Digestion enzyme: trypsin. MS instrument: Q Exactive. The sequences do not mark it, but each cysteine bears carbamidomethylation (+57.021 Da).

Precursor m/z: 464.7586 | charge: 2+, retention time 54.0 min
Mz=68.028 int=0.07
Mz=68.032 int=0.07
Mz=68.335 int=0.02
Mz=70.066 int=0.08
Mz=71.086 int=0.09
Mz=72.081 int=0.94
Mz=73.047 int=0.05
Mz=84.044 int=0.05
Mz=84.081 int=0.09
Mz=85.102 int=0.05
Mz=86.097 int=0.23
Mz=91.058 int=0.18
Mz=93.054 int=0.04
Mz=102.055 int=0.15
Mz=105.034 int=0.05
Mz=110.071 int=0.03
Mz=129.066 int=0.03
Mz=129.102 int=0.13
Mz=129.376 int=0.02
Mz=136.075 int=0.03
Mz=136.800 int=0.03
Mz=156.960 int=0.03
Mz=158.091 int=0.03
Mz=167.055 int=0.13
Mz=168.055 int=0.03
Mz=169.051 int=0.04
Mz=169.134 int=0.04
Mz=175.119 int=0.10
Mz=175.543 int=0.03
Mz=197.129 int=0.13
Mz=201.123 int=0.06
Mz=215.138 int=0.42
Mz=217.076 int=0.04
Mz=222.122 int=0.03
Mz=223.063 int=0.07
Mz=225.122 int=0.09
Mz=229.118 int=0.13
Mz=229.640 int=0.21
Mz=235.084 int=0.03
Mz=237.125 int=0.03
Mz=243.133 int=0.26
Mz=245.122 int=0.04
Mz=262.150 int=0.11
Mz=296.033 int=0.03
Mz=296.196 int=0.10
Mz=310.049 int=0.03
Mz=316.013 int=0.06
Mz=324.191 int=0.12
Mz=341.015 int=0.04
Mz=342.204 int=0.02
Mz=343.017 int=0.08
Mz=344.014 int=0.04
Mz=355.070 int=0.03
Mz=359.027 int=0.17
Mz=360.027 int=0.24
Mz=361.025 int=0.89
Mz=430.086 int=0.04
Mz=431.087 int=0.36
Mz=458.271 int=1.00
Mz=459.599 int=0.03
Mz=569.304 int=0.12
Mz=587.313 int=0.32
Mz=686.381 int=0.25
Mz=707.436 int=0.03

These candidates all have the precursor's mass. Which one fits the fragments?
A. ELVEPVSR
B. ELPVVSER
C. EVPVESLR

Choice A (ELVEPVSR). Compare the matched b and y ions: 8 for A, 3 for B and 2 for C.

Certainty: high
Ions assigned: {"70.066": "imm. P", "72.081": "imm. V", "84.044": "imm. E-H2O", "86.097": "imm. L/I", "102.055": "a1", "158.091": "y1-NH3", "169.134": "internal PV-CO", "175.119": "y1", "197.129": "internal PV", "201.123": "internal VE-CO", "215.138": "a2", "225.122": "b2-H2O", "229.118": "internal VE", "229.640": "y4++", "243.133": "b2", "245.122": "y2-NH3", "262.150": "y2", "324.191": "b3-H2O", "342.204": "b3", "458.271": "y4", "569.304": "y5-H2O", "587.313": "y5", "686.381": "y6"}